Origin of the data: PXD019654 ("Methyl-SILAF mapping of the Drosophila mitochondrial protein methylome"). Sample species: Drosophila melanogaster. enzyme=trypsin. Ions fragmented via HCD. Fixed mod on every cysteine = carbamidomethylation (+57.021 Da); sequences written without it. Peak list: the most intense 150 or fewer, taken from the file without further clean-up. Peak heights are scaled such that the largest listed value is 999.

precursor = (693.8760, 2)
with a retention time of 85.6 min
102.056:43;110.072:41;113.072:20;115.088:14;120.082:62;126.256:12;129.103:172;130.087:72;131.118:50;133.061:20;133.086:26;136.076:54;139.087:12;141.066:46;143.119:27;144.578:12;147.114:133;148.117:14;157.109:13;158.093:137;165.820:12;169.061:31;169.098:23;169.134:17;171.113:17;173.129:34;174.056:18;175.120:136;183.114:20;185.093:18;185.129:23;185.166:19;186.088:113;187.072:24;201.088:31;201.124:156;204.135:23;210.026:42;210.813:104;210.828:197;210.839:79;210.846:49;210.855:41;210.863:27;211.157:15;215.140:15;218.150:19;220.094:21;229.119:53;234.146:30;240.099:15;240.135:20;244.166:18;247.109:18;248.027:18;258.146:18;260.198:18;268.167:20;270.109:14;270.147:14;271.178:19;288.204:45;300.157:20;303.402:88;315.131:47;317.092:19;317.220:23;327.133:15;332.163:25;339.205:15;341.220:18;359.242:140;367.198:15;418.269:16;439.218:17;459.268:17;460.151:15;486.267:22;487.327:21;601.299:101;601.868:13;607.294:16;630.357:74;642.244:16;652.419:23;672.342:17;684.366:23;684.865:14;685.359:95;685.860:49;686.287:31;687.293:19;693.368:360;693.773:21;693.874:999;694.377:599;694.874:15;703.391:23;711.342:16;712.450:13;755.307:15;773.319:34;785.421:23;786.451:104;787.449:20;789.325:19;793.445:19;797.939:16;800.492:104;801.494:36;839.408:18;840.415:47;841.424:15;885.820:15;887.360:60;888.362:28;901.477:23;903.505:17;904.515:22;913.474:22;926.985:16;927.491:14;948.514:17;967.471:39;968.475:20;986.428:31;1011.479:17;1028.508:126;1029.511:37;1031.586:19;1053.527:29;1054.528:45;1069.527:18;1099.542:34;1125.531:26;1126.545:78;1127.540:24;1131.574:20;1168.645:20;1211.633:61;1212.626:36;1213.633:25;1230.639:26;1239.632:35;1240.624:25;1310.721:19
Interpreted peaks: 102.056 (E immonium), 157.109 (y1-H2O), 158.093 (y1-NH3), 175.120 (y1), 271.178 (y2-NH3), 288.204 (y2), 300.157 (DAL internal), 315.131 (QDA internal), 359.242 (y3), 486.267 (b4), 601.299 (b5), 672.342 (b6), 685.359 (precursor-NH3++), 685.860 (precursor-NH3++ iso1), 693.874 (precursor++), 694.377 (precursor++ iso1), 694.874 (precursor++ iso2), 785.421 (b7), 786.451 (y7), 787.449 (y7 iso1), 901.477 (y8), 913.474 (b8), 1011.479 (b9-NH3), 1028.508 (b9), 1029.511 (b9 iso1), 1099.542 (b10), 1131.574 (y10), 1230.639 (y11)
Top candidate: RVTEDALQDALR
How sure: 0.99
Calculated mass: 1385.7263 Da
Error: +8.0 ppm
Matched intensity: 41%
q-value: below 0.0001
From protein: Glutamyl-tRNA(Gln) amidotransferase subunit A, mitochondrial (GatA, Q9VE09)
Taxon: Drosophila melanogaster
Residues the ladder does not order: T3-E4